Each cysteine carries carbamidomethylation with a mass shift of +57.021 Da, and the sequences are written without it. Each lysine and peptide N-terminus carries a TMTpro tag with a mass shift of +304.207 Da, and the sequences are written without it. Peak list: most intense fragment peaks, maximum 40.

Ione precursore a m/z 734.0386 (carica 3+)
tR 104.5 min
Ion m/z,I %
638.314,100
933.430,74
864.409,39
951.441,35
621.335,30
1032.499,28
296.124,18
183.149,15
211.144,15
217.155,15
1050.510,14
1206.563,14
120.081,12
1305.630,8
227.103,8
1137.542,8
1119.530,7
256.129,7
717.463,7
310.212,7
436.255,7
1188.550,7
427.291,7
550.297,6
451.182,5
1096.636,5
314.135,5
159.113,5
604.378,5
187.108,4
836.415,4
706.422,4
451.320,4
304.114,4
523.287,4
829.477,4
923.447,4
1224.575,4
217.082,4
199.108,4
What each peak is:
mz,ion
217.155,y2 +VV
427.291,y4 +PI
436.255,b1 +M
523.287,b2 +S
638.314,b3 +D
864.409,b5 +PE
951.441,b6 +S
1050.510,b7 +V
1137.542,b8 +S
1224.575,b9 +S
933.430,b6-H2O
1032.499,b7-H2O
1119.530,b8-H2O
1206.563,b9-H2O
1305.630,b10-H2O
836.415,a5
923.447,a6
159.113,int SV-CO
183.149,int PI-CO
187.108,int SV
199.108,int TP
211.144,int PI
217.082,int ES
227.103,int PE
296.124,int PES-H2O
304.114,int SDT
310.212,int PIV
314.135,int PES
451.182,int FSDT
120.081,Imm-F
Possible sequences:
- MSDPESVSSVFSDTPIVV [99%]
Mods: only the fixed ones
Molecular formula: C90[13C]7H155N19[15N]2O34S
Monoisotopic mass: 2199.0942 Da
Backbone bonds with an ion: 10 of 17
Protein match: Amphoterin-induced protein 1 (Amigo1, Q80ZD7)
Residues: 476-493
Observed mass: 2199.094 Da

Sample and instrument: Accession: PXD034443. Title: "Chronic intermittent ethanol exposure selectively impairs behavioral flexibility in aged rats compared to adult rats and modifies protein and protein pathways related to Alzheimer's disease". Species sampled: Rattus norvegicus. Recorded for this sample: material: hippocampus; time: young adult (8 weeks old at start); tmt mix: ethanol gavage and water gavage rats; fraction: 19. The proteins underwent trypsin digestion. The instrument used was Q Exactive HF.